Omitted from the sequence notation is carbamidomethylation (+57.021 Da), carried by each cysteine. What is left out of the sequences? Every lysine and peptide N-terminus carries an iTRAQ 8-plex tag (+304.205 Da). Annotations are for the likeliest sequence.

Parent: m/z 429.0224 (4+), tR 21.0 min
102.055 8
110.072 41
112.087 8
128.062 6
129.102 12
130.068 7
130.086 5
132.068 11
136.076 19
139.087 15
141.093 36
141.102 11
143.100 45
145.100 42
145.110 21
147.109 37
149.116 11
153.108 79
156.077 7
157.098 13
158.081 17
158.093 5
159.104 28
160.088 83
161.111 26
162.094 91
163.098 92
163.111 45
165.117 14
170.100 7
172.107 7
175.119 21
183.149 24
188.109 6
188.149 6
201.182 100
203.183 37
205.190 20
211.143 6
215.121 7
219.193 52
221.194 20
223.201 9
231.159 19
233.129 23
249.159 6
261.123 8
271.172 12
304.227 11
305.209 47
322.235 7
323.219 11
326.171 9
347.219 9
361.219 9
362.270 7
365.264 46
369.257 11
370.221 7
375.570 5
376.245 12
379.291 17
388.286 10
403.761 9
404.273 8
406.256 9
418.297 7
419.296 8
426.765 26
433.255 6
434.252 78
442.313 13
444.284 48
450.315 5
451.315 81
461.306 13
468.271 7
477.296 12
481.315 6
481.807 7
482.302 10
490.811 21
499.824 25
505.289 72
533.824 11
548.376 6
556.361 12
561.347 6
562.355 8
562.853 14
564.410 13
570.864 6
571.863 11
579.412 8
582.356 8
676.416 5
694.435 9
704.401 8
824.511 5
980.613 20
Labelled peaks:
451.315  y(1) +K
442.313  y(2)++ +K
499.824  y(3)++ +D
556.361  y(4)++ +I
434.252  b(1) +E
505.289  b(2) +A
406.256  a(1)
477.296  a(2)
102.055  immonium E
305.209  whole tag
Suggested sequence: EAPIDKK
ID confidence: 0.90
PTMs: only the fixed ones | Precursor error: +0.3 ppm | Matched intensity: 17% | Cleavages seen: 6 of 6

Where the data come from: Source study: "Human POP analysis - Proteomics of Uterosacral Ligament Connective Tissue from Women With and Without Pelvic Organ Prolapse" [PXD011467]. organism=Homo sapiens. Recorded for this sample: material: uterosacral ligament connective tissue. Protease: trypsin. These spectra were measured on Q Exactive.